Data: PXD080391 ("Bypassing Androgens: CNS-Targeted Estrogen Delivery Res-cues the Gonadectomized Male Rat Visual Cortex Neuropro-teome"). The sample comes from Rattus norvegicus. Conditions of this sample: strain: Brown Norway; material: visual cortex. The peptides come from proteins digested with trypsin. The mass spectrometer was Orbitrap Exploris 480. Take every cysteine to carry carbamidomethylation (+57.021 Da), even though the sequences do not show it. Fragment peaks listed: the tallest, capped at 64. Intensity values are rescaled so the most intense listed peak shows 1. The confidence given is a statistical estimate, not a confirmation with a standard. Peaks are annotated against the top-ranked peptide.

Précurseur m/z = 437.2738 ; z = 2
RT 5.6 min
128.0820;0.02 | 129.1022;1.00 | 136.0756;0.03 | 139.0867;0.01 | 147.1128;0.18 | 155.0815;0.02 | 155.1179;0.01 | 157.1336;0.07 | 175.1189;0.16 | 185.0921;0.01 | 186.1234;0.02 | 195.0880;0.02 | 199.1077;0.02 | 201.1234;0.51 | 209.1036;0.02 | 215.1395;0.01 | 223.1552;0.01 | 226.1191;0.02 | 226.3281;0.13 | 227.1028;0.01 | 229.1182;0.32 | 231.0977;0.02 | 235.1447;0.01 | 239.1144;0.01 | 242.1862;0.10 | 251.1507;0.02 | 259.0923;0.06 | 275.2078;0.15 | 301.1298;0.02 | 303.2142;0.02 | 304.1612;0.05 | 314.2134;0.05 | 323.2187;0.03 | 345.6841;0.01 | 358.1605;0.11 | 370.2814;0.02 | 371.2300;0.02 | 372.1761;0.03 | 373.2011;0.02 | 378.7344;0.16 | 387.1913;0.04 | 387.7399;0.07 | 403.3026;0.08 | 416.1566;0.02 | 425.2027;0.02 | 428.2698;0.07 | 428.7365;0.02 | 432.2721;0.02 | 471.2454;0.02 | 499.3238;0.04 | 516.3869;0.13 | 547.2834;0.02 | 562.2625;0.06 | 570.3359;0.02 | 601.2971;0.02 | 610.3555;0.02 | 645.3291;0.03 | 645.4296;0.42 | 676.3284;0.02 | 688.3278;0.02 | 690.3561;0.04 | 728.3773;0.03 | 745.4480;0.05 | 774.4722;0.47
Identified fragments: 129.1022 [y1-H2O] | 147.1128 [y1] | 201.1234 [a2] | 229.1182 [b2] | 231.0977 [int(EE-CO)] | 242.1862 [int(LK)] | 259.0923 [int(EE)] | 275.2078 [y2] | 314.2134 [y5-H2O²⁺] | 323.2187 [y5²⁺] | 358.1605 [b3] | 370.2814 [int(LKK)] | 371.2300 [int(ELK)] | 372.1761 [int(EEL)] | 378.7344 [y6-H2O²⁺] | 387.7399 [y6²⁺] | 403.3026 [y3] | 428.2698 [precursor-H2O²⁺] | 471.2454 [b4] | 499.3238 [int(ELKK)] | 516.3869 [y4] | 645.4296 [y5] | 774.4722 [y6]
Assignment: VEELKKK (99%)
Mods: none; Molecular formula: C39H72N10O12; Calculated monoisotopic mass: 872.5331 Da; Share of listed intensity explained: 77%; Cleavages seen: 6 of 6; Measured neutral mass: 872.533 Da